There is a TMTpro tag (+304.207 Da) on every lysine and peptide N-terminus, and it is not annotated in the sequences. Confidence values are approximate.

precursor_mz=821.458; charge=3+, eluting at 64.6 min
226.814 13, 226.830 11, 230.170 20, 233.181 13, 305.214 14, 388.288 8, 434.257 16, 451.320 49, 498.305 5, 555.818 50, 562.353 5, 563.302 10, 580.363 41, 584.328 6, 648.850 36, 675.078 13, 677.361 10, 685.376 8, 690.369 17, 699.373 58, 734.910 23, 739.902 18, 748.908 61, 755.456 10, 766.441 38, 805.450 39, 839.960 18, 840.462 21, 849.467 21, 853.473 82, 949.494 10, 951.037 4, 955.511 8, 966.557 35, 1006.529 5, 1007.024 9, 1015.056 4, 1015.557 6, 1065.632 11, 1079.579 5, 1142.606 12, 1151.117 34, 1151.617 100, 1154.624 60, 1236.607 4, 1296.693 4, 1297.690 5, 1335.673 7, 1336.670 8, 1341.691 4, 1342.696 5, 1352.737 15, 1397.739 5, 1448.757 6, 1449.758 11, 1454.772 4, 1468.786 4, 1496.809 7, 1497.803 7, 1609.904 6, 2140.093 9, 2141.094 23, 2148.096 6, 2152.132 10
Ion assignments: {"451.320": "y1", "580.363": "y2", "766.441": "y3", "853.473": "y4", "966.557": "y5", "1065.632": "y6", "1352.737": "y9", "1015.056": "y12 2+", "434.257": "b1", "563.302": "b2", "498.305": "b3 2+", "555.818": "b4 2+", "584.328": "b5 2+", "1296.693": "b6", "648.850": "b6 2+", "1397.739": "b7", "699.373": "b7 2+", "1496.809": "b8", "748.908": "b8 2+", "1609.904": "b9", "805.450": "b9 2+", "1006.529": "b12 2+", "562.353": "y2-H2O", "1449.758": "y10-H2O", "690.369": "b7-H2O 2+", "739.902": "b8-H2O 2+", "839.960": "b10-H2O 2+", "305.214": "cleaved tag", "840.462": "b10-H2O 2+ M+1", "1007.024": "b12 2+ M+1", "1015.557": "y12 2+ M+1", "1297.690": "b6 M+1", "1497.803": "b8 M+1"}
Ranking:
1. EEKDGETVISWEK | 99%
Modifications: only the fixed ones
Order taken from the database: none

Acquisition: Enzymatic digestion was performed using trypsin. The mass spectrometer used for acquisition was Orbitrap Fusion Lumos.